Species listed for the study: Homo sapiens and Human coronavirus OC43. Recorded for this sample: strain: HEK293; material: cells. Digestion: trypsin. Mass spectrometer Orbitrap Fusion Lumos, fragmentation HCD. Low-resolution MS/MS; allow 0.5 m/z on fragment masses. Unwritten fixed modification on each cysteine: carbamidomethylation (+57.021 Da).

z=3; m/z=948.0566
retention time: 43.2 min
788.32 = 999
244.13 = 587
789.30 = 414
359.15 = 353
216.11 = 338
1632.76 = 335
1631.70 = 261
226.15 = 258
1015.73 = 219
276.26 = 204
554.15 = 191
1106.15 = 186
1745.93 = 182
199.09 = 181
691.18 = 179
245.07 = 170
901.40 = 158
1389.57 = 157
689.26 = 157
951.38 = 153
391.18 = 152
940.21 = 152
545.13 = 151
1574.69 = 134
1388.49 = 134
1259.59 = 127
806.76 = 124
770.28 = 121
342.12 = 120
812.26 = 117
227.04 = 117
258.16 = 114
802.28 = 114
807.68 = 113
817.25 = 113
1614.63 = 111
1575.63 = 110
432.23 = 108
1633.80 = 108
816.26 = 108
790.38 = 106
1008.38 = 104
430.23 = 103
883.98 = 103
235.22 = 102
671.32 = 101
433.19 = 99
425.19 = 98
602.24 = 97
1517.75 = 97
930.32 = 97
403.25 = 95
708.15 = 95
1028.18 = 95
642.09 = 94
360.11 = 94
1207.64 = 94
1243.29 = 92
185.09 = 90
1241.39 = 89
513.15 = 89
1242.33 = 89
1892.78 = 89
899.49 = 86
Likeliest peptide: NEDADENYFINEEDENLPHYDEK (0.99)
Modified residues: none
Chemical formula: C121H168N30O50
Calculated mass: 2841.1526 Da
Matched intensity: 50%
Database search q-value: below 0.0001
Protein: Phosphatidylinositol 3-kinase regulatory subunit gamma (PIK3R3, Q92569)
Position in protein: 334-356
Protein's organism: Homo sapiens
Residues whose order the peaks leave open: N1-E2, E6-Y8, F9-I10, D14-N16, L17-P18, E22-K23
Annotation:
| m/z | ion |
|---|---|
| 276.26 | y2 |
| 391.18 | y3 |
| 554.15 | y4 |
| 691.18 | y5 |
| 901.40 | y7 |
| 1259.59 | y10 |
| 1388.49 | y11 |
| 1517.75 | y12 |
| 1631.70 | y13 |
| 816.26 | y13^2 |
| 244.13 | b2 |
| 359.15 | b3 |
| 430.23 | b4 |
| 545.13 | b5 |
| 951.38 | b8 |
| 258.16 | y2-H2O |
| 1614.63 | y13-NH3 |
| 226.15 | b2-H2O |
| 342.12 | b3-NH3 |
| 216.11 | a2 |
| 770.28 | b7-H2O or y6-H2O |
| 788.32 | y6 or b7 |
| 1028.18 | y16^2 or b17^2 |
| 360.11 | b3+i |